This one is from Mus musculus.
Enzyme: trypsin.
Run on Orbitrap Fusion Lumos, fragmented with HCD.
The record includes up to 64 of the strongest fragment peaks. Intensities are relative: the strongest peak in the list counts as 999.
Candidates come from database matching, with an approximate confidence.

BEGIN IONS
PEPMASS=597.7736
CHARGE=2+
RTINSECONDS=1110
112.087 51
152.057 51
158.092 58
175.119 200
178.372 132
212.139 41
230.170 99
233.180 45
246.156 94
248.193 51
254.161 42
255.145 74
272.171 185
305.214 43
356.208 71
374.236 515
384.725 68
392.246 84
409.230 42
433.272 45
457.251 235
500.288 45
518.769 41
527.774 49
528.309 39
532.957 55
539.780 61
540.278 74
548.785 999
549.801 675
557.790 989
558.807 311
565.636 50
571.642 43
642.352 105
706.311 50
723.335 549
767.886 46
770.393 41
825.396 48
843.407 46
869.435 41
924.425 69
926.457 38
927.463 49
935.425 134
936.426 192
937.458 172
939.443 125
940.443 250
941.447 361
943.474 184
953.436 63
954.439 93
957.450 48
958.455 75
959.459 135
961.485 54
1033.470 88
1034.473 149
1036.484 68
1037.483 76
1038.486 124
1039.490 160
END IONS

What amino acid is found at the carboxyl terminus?
Arginine, i.e. R.

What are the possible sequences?
[TMTpro]-S[Phospho]PGC[Carbamidomethyl]HPR, firm

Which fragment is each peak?
precursor-H3PO4++ at 548.785; y6+ at 723.335; y1+ at 175.119; y2+ at 272.171; y2-NH3+ at 255.145; y1-NH3+ at 158.092; imm R-NH3 at 112.087; y6-NH3+ at 706.311; b5-H3PO4+ at 825.396; cleaved tag at 305.214; y2-H2O+ at 254.161; y3+ at 409.230; b3-H3PO4+ at 528.309

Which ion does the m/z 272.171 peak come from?
m/z 272.171, ion y2+, the last 2 residues (PR), charge 1+.

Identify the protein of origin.
Zinc finger protein 768 (Znf768, Q8R0T2), residues 128 to 134 (not unique: other genes encoding it, 1).

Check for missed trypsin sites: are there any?
Missed sites: 0.

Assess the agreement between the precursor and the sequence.
Theoretical m/z 597.7741; mass error -0.9 ppm.